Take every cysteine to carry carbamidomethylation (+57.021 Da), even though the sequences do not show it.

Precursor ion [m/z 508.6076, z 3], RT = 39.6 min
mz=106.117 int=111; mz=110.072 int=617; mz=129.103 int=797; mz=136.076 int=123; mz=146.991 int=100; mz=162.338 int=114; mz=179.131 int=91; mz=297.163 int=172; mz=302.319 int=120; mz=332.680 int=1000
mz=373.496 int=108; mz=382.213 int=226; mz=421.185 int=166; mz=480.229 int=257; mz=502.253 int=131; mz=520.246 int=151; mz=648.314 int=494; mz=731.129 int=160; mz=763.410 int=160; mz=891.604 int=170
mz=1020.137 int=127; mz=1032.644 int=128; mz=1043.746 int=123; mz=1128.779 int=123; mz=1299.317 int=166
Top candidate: RGEHIAVIGAVGCGK [99%]
Modifications: only the fixed ones
Formula: C64H110N22O19S
Calculated mass: 1522.8038 Da
Mass error: -1.9 ppm
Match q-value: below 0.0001
Organism: Caenorhabditis elegans
Precursor neutral mass: 1522.801 Da
Marked peaks: {"imm. H": 110.072, "y1-H2O": 129.103, "b5++": 297.163, "b6++": 332.680, "b7++": 382.213, "y4": 421.185, "b4": 480.229, "y5": 520.246, "y7": 648.314, "b7": 763.410}

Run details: organism=Caenorhabditis elegans. Experimental condition: material: whole worms; extract: tryptic digest of worm lysate. Digestion was done with trypsin. The instrument was Q Exactive.